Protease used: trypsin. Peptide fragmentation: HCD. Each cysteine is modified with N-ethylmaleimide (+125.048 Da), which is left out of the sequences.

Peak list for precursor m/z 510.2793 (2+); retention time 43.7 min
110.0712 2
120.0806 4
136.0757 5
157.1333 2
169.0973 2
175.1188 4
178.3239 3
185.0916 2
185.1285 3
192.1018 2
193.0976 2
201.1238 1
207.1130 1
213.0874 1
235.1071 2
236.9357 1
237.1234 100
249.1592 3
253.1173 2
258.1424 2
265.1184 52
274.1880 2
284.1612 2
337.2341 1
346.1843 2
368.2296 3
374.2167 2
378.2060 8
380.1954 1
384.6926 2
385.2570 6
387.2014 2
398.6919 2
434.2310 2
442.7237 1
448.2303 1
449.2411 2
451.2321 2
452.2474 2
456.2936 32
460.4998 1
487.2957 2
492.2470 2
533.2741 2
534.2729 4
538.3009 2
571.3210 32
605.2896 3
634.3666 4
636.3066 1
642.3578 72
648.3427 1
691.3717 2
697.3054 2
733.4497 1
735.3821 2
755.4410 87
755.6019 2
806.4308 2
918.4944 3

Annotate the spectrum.
237.1234 (a2), 755.4410 (y7), 642.3578 (y6), 265.1184 (b2), 456.2936 (y4), 571.3210 (y5), 378.2060 (b3), 385.2570 (y3), 136.0757 (Y immonium), 175.1188 (y1), 185.1285 (int IA), 368.2296 (y3-NH3), 157.1333 (int IA-CO), 449.2411 (b4), 169.0973 (int AP)

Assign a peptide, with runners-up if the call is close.
TYIADAPLR
Reliability: 99%

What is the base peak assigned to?
At m/z 237.1234 the ion is a2, which denotes the first 2 residues (TY), charge 1+, minus CO.

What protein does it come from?
RHTO0S20e02102g1_1 (RHTO0S_20e02102g, A0A061BFQ1, Rhodotorula toruloides), residues 1823 to 1831 (shared; other genes: 1).

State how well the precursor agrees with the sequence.
Computed m/z 510.2796, giving -0.7 ppm error.